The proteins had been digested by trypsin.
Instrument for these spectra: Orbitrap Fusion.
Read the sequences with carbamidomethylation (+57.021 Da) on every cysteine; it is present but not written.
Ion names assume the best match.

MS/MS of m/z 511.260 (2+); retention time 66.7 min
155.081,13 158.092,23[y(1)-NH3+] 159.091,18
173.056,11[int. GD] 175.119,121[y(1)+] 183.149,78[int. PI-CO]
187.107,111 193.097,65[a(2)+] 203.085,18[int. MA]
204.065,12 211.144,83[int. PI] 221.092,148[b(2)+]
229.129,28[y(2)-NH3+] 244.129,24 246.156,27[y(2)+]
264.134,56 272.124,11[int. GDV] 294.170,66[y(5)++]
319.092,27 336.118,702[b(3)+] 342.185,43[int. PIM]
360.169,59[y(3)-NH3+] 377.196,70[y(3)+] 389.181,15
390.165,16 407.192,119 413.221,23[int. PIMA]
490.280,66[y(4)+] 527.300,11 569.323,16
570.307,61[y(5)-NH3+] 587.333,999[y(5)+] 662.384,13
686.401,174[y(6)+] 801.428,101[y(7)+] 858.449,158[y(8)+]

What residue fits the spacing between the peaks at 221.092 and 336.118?
Spacing 115.026 -> aspartate (D), residue mass 115.027.

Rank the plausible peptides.
YGDVPIMAR
Est. probability: 99%